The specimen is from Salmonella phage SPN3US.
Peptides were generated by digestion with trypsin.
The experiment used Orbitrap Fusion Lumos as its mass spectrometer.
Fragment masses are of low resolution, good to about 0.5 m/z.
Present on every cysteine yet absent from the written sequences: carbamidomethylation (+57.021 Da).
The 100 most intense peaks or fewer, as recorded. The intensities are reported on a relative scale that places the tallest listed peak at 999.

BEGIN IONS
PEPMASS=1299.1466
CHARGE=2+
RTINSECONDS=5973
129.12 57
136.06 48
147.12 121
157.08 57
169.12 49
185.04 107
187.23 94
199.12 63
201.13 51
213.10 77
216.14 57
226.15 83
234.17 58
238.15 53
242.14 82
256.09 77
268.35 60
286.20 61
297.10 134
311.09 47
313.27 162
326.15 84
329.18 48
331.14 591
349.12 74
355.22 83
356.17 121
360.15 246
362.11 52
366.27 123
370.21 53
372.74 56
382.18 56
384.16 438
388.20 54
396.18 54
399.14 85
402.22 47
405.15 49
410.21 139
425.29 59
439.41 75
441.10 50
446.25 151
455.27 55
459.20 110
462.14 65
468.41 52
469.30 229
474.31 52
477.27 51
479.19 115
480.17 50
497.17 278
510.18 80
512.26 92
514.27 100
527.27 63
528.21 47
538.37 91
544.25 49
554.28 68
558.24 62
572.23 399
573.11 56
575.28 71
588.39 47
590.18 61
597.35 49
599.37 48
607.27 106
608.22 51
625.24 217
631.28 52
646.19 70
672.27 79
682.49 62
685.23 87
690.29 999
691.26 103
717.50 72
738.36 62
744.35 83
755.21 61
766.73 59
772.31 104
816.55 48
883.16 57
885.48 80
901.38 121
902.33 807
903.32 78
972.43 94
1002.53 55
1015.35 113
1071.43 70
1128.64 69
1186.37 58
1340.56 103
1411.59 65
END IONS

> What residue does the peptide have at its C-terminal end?
K (lysine).

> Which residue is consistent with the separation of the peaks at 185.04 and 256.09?
Gap: 71.05 | Match: alanine (A) | Residue mass: 71.04

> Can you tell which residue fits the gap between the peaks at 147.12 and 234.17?
The spacing comes out at 87.05. That corresponds to serine (S), residue mass 87.03.

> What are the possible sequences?
SPAGAIQFEAVDAPDIIPDPFDPSK (99%)

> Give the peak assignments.
690.29 [y6], 902.33 [y8], 331.14 [y3], 384.16 [b5], 497.17 [b6], 469.30 [a6], 625.24 [b7], 446.25 [y4], 366.27 [b5-H2O], 901.38 [b9], 147.12 [y1], 356.17 [a5], 479.19 [b6-H2O], 1015.35 [y9], 185.04 [b2], 607.27 [b7-H2O], 772.31 [b8], 691.26 [y6 iso1], 1340.56 [y12], 972.43 [b10], 744.35 [a8], 672.27 [y6-H2O], 903.32 [y8 iso1], 256.09 [b3], 575.28 [y5-H2O], 1071.43 [b11], 1128.64 [y10], 1411.59 [y13], 234.17 [y2], 216.14 [y2-H2O], 157.08 [a2], 129.12 [y1-H2O], 238.15 [b3-H2O], 597.35 [a7]